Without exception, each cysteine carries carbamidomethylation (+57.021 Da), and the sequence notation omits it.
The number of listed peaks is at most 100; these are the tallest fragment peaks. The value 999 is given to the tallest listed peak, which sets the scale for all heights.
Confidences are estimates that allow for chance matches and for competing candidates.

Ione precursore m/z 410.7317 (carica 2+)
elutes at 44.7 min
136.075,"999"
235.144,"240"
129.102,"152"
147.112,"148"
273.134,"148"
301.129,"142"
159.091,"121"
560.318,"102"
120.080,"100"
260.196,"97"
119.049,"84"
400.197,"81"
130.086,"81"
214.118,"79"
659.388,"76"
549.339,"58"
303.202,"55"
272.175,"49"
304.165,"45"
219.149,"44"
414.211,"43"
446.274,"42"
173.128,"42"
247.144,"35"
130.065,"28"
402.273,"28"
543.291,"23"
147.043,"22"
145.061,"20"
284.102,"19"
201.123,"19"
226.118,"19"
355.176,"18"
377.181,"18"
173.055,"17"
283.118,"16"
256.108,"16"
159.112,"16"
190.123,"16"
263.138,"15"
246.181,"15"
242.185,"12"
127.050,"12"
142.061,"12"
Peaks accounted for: 147.112 (y1+), 246.181 (y2+), 303.202 (y3+), 402.273 (y4+), 549.339 (y5+), 173.055 (b2+), 129.102 (y1-H2O+), 130.086 (y1-NH3+), 145.061 (a2+), 120.080 (F immonium)
Peptide: DGVFVGVK
Probability: 0.99
Modifications: none; Elemental formula: C38H61N9O11; Intensity explained: 20%; Protein: Uncharacterized protein (HMPREF9195_01318, A0AA87NPZ7); Protein positions: 971-978; Neutral mass: 819.449 Da

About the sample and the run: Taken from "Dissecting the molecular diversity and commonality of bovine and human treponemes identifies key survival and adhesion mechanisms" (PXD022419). Recorded for this sample: material: cell pellet. Proteins were proteolysed with trypsin. These spectra were measured on Q Exactive.